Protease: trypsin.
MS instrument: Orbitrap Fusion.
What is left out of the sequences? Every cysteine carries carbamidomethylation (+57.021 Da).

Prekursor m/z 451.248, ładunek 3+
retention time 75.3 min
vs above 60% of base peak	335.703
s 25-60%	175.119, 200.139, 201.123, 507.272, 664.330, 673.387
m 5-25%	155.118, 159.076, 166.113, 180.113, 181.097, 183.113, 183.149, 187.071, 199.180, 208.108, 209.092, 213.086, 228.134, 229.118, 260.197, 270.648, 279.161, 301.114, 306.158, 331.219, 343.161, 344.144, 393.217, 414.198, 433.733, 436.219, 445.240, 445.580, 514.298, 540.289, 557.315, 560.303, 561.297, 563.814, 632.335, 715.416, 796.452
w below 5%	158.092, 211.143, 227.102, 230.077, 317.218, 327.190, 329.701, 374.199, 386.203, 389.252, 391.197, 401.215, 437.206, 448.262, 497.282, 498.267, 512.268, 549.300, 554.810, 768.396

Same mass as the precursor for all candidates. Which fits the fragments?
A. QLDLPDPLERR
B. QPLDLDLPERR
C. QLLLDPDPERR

Choice B, QPLDLDLPERR. The b and y ion matches total 5 for A, 9 for B and 5 for C.

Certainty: 99%
Fragment annotation:
335.703 → y5++
201.123 → internal LD-CO
507.272 → y8++
664.330 → b6-H2O+
175.119 → y1+
279.161 → y4++
563.814 → y9++
208.108 → b2-H2O+
540.289 → y4-NH3+
209.092 → b2-NH3+
229.118 → internal LD
436.219 → b4-H2O+
166.113 → y2++
557.315 → y4+
393.217 → y6++
331.219 → y2+
183.149 → internal PL-CO
270.648 → y4-NH3++
344.144 → internal DLD
437.206 → b4-NH3+
211.143 → internal PL
768.396 → y6-NH3+
549.300 → b5-H2O+
498.267 → y8-H2O++
227.102 → internal PE
327.190 → y5-NH3++
158.092 → y1-NH3+
554.810 → y9-H2O++